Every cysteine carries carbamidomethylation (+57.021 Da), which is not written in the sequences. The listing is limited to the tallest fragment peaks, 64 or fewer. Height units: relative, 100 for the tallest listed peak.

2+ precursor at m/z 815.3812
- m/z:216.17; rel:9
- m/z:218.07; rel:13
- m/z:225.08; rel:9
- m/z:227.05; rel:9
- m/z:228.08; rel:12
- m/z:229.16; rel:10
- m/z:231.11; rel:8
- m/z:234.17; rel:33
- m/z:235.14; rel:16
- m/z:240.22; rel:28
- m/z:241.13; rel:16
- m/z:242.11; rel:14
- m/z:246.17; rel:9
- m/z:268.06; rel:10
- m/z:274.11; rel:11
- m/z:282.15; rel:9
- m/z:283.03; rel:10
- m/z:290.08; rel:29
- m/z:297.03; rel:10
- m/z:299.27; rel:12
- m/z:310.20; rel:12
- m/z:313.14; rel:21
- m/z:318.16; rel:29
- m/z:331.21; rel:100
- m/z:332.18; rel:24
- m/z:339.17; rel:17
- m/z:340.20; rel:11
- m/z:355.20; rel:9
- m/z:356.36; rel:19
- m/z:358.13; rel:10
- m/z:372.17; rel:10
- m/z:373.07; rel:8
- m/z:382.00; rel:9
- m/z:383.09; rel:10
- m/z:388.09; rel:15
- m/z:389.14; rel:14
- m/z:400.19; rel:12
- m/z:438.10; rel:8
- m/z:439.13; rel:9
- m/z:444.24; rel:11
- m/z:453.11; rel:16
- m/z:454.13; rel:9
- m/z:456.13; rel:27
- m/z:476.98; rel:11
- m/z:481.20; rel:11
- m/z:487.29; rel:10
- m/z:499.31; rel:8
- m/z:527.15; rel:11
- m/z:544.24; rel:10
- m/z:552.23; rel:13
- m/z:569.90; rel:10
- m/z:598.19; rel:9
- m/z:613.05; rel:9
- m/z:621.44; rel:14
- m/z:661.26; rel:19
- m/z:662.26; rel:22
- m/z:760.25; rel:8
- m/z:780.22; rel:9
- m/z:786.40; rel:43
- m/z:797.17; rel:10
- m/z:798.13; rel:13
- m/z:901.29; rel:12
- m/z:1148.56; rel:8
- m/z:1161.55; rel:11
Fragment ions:
mz,ion
310.20,y2
552.23,y4
786.40,y6
901.29,y7
544.24,y8++
621.44,y10++
318.16,b2
290.08,a2
Peptide matches: {"WMAPGWDPHELYK": "98%"}
PTMs: none
Elemental formula: C78H104N18O19S
Precursor mass error: +2.0 ppm
Share of listed intensity explained: 17%
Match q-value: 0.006
Organism: Bacillus subtilis
Neutral mass: 1628.748 Da
Order not shown by the fragments: W1-M2, P4-G5, P8-H9, E10-L11, Y12-K13

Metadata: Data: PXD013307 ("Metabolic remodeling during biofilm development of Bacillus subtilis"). The sample was taken from Bacillus subtilis subsp. subtilis NCIB 3610 = ATCC 6051 = DSM 10. Sample conditions: strain: NCIB 3610; material: pellicle biofilm cells; time: 28 h. Cleavage enzyme: trypsin. Fragmentation by HCD. MS2 resolution: low (0.5 m/z tolerance).